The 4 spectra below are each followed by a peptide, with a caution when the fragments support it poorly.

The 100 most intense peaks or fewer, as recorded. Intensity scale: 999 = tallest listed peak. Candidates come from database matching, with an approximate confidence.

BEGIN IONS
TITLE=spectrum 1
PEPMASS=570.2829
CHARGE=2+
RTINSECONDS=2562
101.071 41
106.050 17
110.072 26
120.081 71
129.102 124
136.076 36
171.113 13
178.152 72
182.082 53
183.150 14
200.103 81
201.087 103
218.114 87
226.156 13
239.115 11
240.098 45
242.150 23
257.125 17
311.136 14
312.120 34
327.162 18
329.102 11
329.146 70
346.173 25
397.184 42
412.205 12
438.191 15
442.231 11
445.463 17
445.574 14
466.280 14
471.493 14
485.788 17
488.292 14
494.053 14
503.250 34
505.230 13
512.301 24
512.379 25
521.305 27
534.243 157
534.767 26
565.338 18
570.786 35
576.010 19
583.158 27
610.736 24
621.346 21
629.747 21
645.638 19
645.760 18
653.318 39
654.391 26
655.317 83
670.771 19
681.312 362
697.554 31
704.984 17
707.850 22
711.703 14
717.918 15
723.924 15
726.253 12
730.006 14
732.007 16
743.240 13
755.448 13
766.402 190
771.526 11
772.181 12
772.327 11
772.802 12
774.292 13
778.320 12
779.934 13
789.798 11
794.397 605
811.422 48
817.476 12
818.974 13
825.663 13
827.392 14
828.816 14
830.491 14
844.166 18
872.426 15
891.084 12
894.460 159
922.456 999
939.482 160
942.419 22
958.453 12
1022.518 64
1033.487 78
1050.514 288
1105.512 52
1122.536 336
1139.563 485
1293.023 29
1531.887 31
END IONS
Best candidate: (pyro)-QERHFLQQA (confidence 0.99)
Error: -0.6 ppm; Backbone bonds with an ion: 6 of 8; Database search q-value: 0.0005; Stretches of unproven order: Q1-R3
Assignments:
y2	218.114
y3	346.173
b3	397.184
b4	534.243
b5	681.312
b6	794.397
b7	922.456
b8	1050.514
y2-18	200.103
y2-17	201.087
y3-17	329.146
y4-17	442.231
b8-17	1033.487
a5	653.318
a6	766.402
a7	894.460
a8	1022.518
parent	1139.563
int. LQ	242.150
int. QQ	257.125
immonium Q	101.071
immonium H	110.072
immonium F	120.081

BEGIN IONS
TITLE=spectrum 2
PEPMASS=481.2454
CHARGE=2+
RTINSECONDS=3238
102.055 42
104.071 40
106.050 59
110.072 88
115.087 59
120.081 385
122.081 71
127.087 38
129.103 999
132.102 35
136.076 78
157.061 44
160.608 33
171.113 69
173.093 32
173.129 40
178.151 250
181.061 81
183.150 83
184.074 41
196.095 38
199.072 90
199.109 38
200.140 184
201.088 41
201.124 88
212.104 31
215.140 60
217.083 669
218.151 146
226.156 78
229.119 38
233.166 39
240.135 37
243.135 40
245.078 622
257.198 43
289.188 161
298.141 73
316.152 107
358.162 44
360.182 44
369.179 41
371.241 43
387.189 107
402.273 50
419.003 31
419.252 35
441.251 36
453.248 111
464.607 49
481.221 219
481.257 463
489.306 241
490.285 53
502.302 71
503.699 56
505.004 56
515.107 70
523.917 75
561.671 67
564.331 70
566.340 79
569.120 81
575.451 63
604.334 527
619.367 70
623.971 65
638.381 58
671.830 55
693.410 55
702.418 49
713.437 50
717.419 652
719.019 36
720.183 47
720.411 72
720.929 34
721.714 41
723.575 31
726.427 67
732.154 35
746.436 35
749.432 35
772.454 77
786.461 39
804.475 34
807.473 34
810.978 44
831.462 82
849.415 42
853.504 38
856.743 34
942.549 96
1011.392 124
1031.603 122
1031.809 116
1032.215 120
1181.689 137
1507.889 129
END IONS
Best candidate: DELDSIAKA (confidence 0.99)
Error: -0.1 ppm; Backbone bonds with an ion: 6 of 8; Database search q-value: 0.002; Stretches of unproven order: D1-E2, K8-A9
Assignments:
y2	218.151
y3	289.188
y4	402.273
y5	489.306
y6	604.334
y7	717.419
b2	245.078
b3	358.162
y2-18	200.140
y2-17	201.124
a2	217.083
int. LDS-18	298.141
int. LDS	316.152
int. DSIA	387.189
immonium E	102.055

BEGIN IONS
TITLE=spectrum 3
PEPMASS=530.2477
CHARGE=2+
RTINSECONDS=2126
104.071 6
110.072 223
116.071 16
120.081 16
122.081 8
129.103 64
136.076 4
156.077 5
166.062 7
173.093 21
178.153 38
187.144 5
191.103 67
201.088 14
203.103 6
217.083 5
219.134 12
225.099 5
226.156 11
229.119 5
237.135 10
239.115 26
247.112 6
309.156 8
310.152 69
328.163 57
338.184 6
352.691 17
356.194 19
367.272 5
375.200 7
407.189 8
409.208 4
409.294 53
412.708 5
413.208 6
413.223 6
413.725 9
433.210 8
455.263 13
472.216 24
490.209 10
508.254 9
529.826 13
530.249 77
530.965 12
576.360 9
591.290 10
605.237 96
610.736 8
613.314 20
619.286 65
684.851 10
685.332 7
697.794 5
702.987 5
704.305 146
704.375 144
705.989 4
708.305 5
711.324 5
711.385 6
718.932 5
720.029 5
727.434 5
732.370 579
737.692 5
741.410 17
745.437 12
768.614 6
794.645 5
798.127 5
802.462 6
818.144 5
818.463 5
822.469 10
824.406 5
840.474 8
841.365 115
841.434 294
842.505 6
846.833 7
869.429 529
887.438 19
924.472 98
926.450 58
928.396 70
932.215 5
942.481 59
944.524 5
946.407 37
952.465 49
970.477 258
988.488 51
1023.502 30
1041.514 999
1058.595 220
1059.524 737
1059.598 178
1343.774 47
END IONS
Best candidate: RMSDDVHSL (confidence 0.85)
Error: -0.6 ppm; Backbone bonds with an ion: 5 of 8; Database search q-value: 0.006; Stretches of unproven order: R1-D4
Assignments:
y2	219.134
y3	356.194
y4	455.263
b4	490.209
b5	605.237
b6	704.305
b7	841.365
b8	928.396
y3-18	338.184
parent^2	530.249
immonium H	110.072
Likely also present: AERDFIHTA (2+), giving y2 191.103, b2 201.088, y3 328.163, b4 472.216, b5 619.286, b6 732.370, b7 869.429, b8 970.477, y8 988.488

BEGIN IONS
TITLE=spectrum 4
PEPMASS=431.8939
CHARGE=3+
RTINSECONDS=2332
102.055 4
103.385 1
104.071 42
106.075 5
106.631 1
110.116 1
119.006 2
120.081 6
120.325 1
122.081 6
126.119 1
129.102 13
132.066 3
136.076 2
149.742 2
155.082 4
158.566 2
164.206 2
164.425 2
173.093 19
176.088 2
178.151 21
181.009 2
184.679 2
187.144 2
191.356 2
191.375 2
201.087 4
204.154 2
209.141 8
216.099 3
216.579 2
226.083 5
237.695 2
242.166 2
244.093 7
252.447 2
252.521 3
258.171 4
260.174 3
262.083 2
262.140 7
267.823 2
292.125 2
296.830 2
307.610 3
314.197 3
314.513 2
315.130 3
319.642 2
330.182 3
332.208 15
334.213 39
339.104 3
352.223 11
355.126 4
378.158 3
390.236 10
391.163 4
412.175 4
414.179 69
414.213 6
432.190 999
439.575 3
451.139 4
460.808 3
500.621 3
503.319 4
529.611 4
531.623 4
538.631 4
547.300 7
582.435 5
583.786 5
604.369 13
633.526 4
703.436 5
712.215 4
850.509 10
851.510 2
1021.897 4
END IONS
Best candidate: AENEFVTIKKD (confidence 0.60); AENEFVTLKKD (confidence 0.40)
Leucine and isoleucine cannot be told apart here.
Assignments for the leading candidate:
y2	262.140
y3	390.236
y4	503.319
y5	604.369
y6	703.436
y6^2	352.223
y7	850.509
y9^2	547.300
b2	201.087
b3	315.130
a2	173.093
int. NEF	391.163
immonium E	102.055
immonium F	120.081
y7 isotope	851.510

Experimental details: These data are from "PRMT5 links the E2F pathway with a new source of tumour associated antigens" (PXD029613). Sample from Homo sapiens. A protease was not used on the sample before the peptides were measured. Data acquired on Orbitrap Fusion Lumos.